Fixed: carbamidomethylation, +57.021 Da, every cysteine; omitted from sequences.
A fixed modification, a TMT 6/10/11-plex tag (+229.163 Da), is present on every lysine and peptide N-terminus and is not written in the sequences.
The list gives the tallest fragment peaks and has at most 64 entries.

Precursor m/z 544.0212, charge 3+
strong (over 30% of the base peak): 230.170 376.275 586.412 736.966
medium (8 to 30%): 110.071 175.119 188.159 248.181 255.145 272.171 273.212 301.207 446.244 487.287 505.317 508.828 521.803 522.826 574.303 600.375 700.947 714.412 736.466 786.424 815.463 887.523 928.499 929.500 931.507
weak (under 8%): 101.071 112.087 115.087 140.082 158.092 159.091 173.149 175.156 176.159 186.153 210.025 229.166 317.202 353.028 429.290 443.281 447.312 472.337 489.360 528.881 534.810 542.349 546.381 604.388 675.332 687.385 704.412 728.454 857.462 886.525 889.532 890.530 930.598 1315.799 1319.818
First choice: SEQLKPLK
Certainty: very strong, 99%
Mods: only the fixed ones
Molecular formula: C66[13C]12H135N14[15N]3O19
Monoisotopic mass: 1629.0434 Da
Matched intensity: 38%
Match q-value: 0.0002
Protein: Ephrin type-A receptor 2 (Epha2, Q03145)
Location: 580-587
Measured neutral mass: 1629.042 Da
Stretches of unproven order: none
Identified fragments:
ion	m/z
Q immonium	101.07
intact tag	230.17
b1	317.20
y1	376.28
b2	446.24
y4++	472.34
y2	489.36
b5++	522.83
y5++	528.88
b3	574.30
y3	586.41
b4	687.39
internal EQLK	728.45

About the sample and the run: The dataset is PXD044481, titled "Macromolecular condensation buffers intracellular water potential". The sample is from Mus musculus. Sample conditions: material: primary lung fibroblasts; tmt channels: control, hypoosmotic, hyperosmotic, low temperature, high temperature (duplicates) mixed in one run. Proteins were subjected to digestion with trypsin. For these measurements the instrument was Q Exactive and fragmentation was done by HCD.